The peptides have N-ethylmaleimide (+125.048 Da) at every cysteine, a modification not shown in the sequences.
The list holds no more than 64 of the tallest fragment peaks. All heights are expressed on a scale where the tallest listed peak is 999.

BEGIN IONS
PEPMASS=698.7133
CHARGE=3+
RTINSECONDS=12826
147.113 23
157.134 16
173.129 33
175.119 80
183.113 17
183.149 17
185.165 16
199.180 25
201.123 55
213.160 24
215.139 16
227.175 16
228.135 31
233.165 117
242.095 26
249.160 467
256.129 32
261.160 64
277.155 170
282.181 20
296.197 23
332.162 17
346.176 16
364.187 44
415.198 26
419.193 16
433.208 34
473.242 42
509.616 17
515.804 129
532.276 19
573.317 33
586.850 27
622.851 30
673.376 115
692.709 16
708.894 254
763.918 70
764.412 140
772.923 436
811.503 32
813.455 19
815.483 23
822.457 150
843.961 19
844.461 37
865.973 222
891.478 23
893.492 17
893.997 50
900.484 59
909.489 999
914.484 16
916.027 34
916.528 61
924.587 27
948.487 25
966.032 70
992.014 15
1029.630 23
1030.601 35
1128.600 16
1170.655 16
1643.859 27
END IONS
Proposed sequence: YLSSVQATVDTVIASLRDR
Confidence in the match: confident
Theoretical neutral mass: 2093.1117 Da
Mass error: +3.0 ppm
Stretches of unproven order: T11-D18
Ion assignments: [(909.489, "y17++"), (249.160, "a2"), (772.923, "y14++"), (708.894, "y13++"), (865.973, "y16++"), (277.155, "b2"), (822.457, "y15++"), (764.412, "y14-NH3++"), (515.804, "y9++"), (673.376, "y12++"), (175.119, "y1"), (966.032, "y18++"), (763.918, "y14-H2O++"), (900.484, "y17-H2O++"), (201.123, "LS internal"), (893.997, "b17-H2O++"), (364.187, "b3"), (1030.601, "y9"), (433.208, "b4-H2O"), (173.129, "LS-CO internal"), (573.317, "y10++"), (228.135, "VQ internal"), (622.851, "y11++"), (213.160, "VI internal"), (532.276, "b5-H2O"), (813.455, "y7-NH3"), (183.113, "LS-H2O internal"), (346.176, "b3-H2O"), (692.709, "parent-H2O+++"), (185.165, "VI-CO internal"), (1128.600, "y10-NH3")]

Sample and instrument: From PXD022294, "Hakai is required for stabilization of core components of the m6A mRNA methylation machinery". The material is from Drosophila melanogaster. Sample conditions: strain: S2R+; material: cells; genotype: control knockdown (lacZ dsRNA). Proteins were subjected to digestion with trypsin. Which instrument and fragmentation? Q Exactive Plus and HCD.